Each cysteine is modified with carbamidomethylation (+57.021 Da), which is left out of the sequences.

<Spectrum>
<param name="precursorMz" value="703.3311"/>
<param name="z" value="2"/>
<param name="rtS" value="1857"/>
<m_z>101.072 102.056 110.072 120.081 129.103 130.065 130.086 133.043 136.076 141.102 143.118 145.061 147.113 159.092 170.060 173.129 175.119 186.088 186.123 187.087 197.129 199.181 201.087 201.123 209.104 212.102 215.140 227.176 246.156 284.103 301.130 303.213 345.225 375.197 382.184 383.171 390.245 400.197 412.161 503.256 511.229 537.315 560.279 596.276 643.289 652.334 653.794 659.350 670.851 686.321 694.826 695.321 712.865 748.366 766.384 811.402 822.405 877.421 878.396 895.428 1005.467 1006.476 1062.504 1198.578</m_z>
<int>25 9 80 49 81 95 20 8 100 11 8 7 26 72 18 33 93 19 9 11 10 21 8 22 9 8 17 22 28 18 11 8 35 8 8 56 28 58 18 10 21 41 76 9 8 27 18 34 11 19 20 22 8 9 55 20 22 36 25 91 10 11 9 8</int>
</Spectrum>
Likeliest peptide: VD(-h2o)WQENDFSKR
Estimated probability: 0.75
Matched peaks:
y1 175.119
y2 303.213
y3 390.245
y4 537.315
y5 652.334
y6 766.384
y7 895.428
y10^2 653.794
b3 383.171
b4 511.229
y6-H2O 748.366
y7-H2O 877.421
y7-NH3 878.396
y8-H2O 1005.467
y9-H2O^2 596.276
internal D(-h2o)WQ 412.161
imm. Q 101.072
imm. E 102.056
imm. F 120.081
imm. W 159.092
y8-H2O iso1 1006.476

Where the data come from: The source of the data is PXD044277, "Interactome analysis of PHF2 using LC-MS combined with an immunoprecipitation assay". The sample was obtained from Homo sapiens. Sample details: strain: HepG2; material: cells; genotype: overexpression of Flag/SBP-tagged PHF2; extract: streptavidin affinity pull-down; treatment: bait: Flag/SBP-PHF2. Digestion of the proteins employed trypsin. Mass spectrometer Q Exactive, fragmentation HCD.